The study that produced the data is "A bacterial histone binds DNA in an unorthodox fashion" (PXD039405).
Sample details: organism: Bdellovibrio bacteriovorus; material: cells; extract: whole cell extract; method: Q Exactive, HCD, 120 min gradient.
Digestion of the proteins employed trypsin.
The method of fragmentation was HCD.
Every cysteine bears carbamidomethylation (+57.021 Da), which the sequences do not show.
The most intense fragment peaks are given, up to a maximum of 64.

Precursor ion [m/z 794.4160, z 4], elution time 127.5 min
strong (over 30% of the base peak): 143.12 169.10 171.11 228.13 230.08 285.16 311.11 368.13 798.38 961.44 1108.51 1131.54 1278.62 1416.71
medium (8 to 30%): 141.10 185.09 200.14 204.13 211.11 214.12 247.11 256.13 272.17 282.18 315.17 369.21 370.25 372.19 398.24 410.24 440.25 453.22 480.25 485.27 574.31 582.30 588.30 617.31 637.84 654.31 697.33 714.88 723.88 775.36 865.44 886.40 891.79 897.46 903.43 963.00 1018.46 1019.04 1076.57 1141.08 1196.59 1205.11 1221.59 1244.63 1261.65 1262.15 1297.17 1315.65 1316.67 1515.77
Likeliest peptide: AVNLSPALQEDLLTGHVTAILDQGTHFEGK (99%)
PTMs: none
Formula: C140H224N38O46
Bonds covered: 18 of 29
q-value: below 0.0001
Order not shown by the fragments: A1-V2, E10-D11, L12-H16, T18-A19, Q23-T25, F27-E28, G29-K30
Fragment ions: 143.12 -> a2, 171.11 -> b2, 204.13 -> y2, 256.13 -> internal-SPA, 282.18 -> internal-PAL, 285.16 -> b3, 315.17 -> y3-H2O, 369.21 -> internal-LSPA, 370.25 -> a4, 398.24 -> b4, 410.24 -> internal-PALQ, 480.25 -> y4, 485.27 -> b5, 617.31 -> y5, 654.31 -> internal-PALQED, 886.40 -> y8-NH3, 897.46 -> y25+++, 903.43 -> y8, 1018.46 -> y9, 1019.04 -> y19++, 1131.54 -> y10, 1141.08 -> y21++, 1196.59 -> y22-NH3++, 1205.11 -> y22++, 1244.63 -> y11, 1261.65 -> y23++, 1262.15 -> y23++ 13C, 1297.17 -> y24++, 1416.71 -> y13, 1515.77 -> y14
Probably mixed in: YM[Oxidation]GLFYTDYFPR, charge 2, m/z 794.86; its peaks: 272.17 -> y2, 311.11 -> b2, 368.13 -> b3, 582.30 -> y4, 697.33 -> y5, 798.38 -> y6, 961.44 -> y7, 1108.51 -> y8, 1221.59 -> y9, 1278.62 -> y10